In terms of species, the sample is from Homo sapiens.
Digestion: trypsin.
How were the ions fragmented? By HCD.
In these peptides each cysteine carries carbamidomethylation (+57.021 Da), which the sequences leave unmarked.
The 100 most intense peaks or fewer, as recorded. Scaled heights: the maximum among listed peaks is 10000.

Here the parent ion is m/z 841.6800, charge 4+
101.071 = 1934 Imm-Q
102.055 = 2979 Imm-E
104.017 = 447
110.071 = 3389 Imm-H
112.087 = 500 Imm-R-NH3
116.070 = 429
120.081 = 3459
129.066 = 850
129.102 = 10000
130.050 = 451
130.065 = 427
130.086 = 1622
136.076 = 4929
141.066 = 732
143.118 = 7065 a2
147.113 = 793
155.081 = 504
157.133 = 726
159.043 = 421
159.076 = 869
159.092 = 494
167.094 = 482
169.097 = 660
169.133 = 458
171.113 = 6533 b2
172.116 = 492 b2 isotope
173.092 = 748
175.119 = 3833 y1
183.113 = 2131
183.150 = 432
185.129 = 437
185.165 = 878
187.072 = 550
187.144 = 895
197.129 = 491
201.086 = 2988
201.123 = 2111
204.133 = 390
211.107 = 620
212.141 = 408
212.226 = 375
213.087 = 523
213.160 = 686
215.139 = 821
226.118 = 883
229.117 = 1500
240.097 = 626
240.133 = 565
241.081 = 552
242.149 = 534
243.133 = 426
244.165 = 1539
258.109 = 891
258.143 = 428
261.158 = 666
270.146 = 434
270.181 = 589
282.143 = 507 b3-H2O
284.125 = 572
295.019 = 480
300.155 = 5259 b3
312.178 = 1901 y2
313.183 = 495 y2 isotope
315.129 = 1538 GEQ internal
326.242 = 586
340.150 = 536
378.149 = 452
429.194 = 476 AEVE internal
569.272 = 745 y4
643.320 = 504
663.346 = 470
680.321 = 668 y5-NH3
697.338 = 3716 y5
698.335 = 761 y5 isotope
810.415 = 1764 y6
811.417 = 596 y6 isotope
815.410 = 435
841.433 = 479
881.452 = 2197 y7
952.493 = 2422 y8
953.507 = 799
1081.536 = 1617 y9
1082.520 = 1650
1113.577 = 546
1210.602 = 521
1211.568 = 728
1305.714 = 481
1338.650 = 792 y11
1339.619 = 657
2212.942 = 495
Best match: VAEVEGEQVDNKAKLEATLQEEAAIQQEHR as its M+1 isotope
ID confidence: 90%
Alternatives: nothing close
Molecular formula: C141H232N42O53
Calculated mass: 3361.6750 Da
Matched intensity: 45%
Bond coverage: 11 of 29
Protein: Mitochondrial proton/calcium exchanger protein (LETM1, O95202)
Location: 452-481
Taxon: Homo sapiens
Order not shown by the fragments: V1-A2, V4-L19, Q20-E21, Q27-E28